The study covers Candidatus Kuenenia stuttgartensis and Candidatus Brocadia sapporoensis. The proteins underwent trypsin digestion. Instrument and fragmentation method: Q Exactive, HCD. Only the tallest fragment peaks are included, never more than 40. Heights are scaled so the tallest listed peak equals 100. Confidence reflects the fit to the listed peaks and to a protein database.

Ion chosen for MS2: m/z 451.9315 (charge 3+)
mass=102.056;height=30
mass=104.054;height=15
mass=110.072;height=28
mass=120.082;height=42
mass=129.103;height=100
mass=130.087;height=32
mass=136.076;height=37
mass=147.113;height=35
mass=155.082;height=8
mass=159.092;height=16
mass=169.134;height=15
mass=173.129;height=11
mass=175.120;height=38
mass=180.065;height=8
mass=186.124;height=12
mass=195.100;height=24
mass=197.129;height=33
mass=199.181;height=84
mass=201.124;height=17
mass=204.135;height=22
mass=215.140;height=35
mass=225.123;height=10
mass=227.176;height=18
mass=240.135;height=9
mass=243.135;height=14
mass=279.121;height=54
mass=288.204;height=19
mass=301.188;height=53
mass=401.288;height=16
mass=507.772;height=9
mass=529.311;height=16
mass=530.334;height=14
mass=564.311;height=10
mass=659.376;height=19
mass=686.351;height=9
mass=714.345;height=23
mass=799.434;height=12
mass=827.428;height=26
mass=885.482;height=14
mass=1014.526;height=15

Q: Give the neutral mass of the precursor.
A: It comes to 1352.773 Da, via (m/z − 1.00728) × 3.

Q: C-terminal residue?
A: Lysine (K).

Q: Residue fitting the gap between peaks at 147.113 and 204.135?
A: The observed gap, 57.022, agrees with the residue mass of glycine (G), 57.021.

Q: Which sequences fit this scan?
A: LLIEADREIPGK
Posterior probability: 0.99
Could also be: nothing close

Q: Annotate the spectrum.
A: 129.103 (y1-H2O), 199.181 (a2), 301.188 (y3), 147.113 (y1), 130.087 (y1-NH3), 102.056 (imm. E), 204.135 (y2), 227.176 (b2), 1014.526 (y9), 885.482 (y8), 186.124 (y2-H2O), 564.311 (y10²⁺), 507.772 (y9²⁺)

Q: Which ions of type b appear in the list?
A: b2.